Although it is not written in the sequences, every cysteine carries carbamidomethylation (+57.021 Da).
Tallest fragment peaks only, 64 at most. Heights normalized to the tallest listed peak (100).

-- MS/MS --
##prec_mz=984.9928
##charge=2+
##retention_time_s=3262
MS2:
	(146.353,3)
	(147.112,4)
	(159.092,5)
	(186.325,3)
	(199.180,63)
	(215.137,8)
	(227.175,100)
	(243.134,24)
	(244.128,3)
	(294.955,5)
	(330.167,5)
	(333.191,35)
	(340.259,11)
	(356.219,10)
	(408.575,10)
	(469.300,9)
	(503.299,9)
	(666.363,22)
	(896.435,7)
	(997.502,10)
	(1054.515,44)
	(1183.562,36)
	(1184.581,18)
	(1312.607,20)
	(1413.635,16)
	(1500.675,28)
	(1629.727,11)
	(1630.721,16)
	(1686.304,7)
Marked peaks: 147.112: y1 | 159.092: W immonium | 199.180: a2 | 215.137: internal IE-CO | 227.175: b2 | 243.134: internal IE | 330.167: internal IES | 333.191: y2 | 340.259: b3 | 356.219: internal IIE | 469.300: b4 | 503.299: y4 | 666.363: y5 | 896.435: y7 | 997.502: y8 | 1054.515: y9 | 1183.562: y10 | 1312.607: y11 | 1413.635: y12 | 1500.675: y13 | 1629.727: y14 | 1630.721: y14 isotope
Peptide candidates:
#1 IIIESTEEGTTEYGLWK - 99%
Chemical formula: C89H137N19O31
Theoretical neutral mass: 1967.9728 Da
Precursor error: -0.9 ppm
Intensity explained: 91%
Bonds covered: 13 of 16
Protein: Protein GPR107 (GPR107, Q5VW38)
Residues the ladder does not order: T11-E12, G14-L15

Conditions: The sample originates from Homo sapiens. The fragments were produced by HCD.